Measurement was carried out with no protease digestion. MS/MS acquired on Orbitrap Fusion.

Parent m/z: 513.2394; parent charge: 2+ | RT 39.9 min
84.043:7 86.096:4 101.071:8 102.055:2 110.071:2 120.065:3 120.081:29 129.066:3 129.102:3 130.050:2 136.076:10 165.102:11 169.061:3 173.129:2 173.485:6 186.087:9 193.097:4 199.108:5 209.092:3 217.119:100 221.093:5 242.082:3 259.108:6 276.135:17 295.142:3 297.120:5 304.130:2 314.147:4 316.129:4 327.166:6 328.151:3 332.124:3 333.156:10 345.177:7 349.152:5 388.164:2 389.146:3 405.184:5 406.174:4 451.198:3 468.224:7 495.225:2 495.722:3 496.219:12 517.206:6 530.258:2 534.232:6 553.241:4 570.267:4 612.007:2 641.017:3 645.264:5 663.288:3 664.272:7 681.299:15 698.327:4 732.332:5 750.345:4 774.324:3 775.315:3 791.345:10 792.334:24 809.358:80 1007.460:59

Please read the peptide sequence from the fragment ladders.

The precursor's neutral mass is 1024.464 Da, given m/z 513.2394 and charge 2+.

The y series goes from the C-terminus, and its starting value is water plus a proton (19.018):
y1 120.065: +101.047 = T
y2 217.119: +97.054 = P
y3 345.177: +128.058 = Q
y5 530.258: +185.081 = tentatively A + N, or G + Q, order unknown
y7 750.345: +220.087 = tentatively G + Y, order unknown
Gap between the last y ion and the whole peptide (MH+): 275.13 = tentatively F + Q, or K + M(+15.99), order unknown

b series (read from the N-terminus; start 1.007, a proton):
b2 276.135: +275.128 = tentatively F + Q, or K + M(+15.99), order unknown
b3 333.156: +57.021 = G
b4 496.219: +163.063 = Y
b5 553.241: +57.022 = G
b6 681.299: +128.058 = Q
b7 809.358: +128.059 = Q
From the end of the b ladder to the whole peptide (MH+, less water): 198.10 = tentatively P + T, order unknown

The steps fix [gap 275.128]GYGQQPT, where a mass stands for residues that they leave open.

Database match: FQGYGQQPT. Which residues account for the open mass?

275.128: FQ, 275.127 by calculation
Total: 1024.461 Da calculated, 1024.464 Da from the precursor.

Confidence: almost certain, 99%
Peak annotations:
120.065,y1
217.119,y2
345.177,y3
530.258,y5
750.345,y7
276.135,b2
333.156,b3
496.219,b4
553.241,b5
681.299,b6
809.358,b7
102.055,y1-H2O
199.108,y2-H2O
327.166,y3-H2O
328.151,y3-NH3
732.332,y7-H2O
259.108,b2-NH3
316.129,b3-NH3
663.288,b6-H2O
664.272,b6-NH3
791.345,b7-H2O
792.334,b7-NH3
468.224,a4
186.087,int QG
193.097,int GY-CO
221.093,int GY
314.147,int GQQ
349.152,int QGY
406.174,int QGYG
101.071,immonium Q
120.081,immonium F
136.076,immonium Y